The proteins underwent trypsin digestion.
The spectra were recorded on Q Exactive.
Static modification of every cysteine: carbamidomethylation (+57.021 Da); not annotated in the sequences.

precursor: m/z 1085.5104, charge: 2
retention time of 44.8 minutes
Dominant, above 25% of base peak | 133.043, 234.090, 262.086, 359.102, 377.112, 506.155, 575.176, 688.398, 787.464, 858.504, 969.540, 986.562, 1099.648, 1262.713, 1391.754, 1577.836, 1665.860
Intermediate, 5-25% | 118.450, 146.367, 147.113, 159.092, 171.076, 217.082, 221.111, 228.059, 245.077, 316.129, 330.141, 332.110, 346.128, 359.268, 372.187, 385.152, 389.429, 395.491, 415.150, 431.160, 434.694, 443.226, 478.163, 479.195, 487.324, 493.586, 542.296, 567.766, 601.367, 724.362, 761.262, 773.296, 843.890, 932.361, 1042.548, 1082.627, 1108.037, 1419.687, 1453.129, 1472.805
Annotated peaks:
147.113 y(1) +K
359.268 y(3) +LV
487.324 y(4) +Q
601.367 y(5) +N
688.398 y(6) +S
787.464 y(7) +V
858.504 y(8) +A
986.562 y(9) +Q
1099.648 y(10) +L
1262.713 y(11) +Y
1391.754 y(12) +E
1577.836 y(13) +W
262.086 b(2) +CT
377.112 b(3) +D
506.155 b(4) +E
969.540 y(9)-NH3
1082.627 y(10)-NH3
359.102 b(3)-H2O
575.176 b(5)-H2O
761.262 b(6)-H2O
133.043 a(1)
234.090 a(2)
478.163 a(4)
217.082 internal-TD
245.077 internal-DE
316.129 internal-WE
330.141 internal-SNQ
332.110 internal-DES
372.187 internal-AVSN
443.226 internal-SNQL
479.195 internal-WEY
159.092 immonium W
Candidate sequences:
  CTDESWEYLQAVSNQLVK (99%)
Modifications: only the fixed ones; Elemental formula: C94H144N24O33S; Theoretical neutral mass: 2169.0048 Da; Bonds covered: 15 of 17; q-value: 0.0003